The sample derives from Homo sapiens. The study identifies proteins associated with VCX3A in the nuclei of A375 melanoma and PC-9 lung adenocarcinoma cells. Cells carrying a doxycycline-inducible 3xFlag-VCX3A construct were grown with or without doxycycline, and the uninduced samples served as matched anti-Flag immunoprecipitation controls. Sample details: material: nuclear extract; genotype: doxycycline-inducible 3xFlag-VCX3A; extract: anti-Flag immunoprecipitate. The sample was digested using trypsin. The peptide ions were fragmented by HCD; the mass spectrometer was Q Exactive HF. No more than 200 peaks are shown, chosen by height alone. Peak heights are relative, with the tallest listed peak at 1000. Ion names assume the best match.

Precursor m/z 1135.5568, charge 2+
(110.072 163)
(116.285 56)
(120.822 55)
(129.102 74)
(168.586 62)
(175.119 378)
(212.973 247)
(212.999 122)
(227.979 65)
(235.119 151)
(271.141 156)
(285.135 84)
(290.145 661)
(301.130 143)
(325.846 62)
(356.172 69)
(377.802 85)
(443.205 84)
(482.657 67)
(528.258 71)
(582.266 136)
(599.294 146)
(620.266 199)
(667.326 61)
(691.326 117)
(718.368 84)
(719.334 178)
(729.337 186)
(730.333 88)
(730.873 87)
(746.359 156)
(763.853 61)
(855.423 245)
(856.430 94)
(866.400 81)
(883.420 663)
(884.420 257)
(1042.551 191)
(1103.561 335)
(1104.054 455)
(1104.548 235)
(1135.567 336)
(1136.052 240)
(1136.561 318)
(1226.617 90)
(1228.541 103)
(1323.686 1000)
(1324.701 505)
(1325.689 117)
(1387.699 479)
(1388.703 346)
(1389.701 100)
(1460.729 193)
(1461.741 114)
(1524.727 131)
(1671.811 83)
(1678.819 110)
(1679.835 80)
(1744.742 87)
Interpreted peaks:
immonium H	110.072
a2	129.102
y1	175.119
internal HP	235.119
b3	271.141
internal FH	285.135
y2	290.145
internal NW	301.130
internal AFH	356.172
internal NWAA	443.205
b5	528.258
b6-NH3	582.266
b6	599.294
y6	620.266
a7	718.368
y7	719.334
b7-NH3	729.337
b7-NH3 isotope	730.333
b7	746.359
a8	855.423
a8 isotope	856.430
b8-NH3	866.400
b8	883.420
b8 isotope	884.420
y10	1042.551
parent-CH4SO^2+	1103.561
parent-CH4SO^2+ isotope	1104.054
parent-CH4SO^2+ 2nd isotope	1104.548
b11	1228.541
y13-CH4SO	1323.686
y13	1387.699
y13 isotope	1388.703
y13 2nd isotope	1389.701
y14	1524.727
y15	1671.811
Proposed sequence: GVNWAAFHPTM(+15.99)PLIVSGADDR
Conf.: 99%
Mods: oxidation on M11; Elemental formula: C101H152N28O30S; Calculated monoisotopic mass: 2269.0950 Da; Explained intensity: 71%; Cleavages seen: 10 of 20; Protein match: Coatomer subunit alpha (COPA, P53621); Position in protein: 207-227; Protein's organism: Homo sapiens; Stretches of unproven order: G1-N3, W4-A5, P9-M11, P12-I14, S16-D19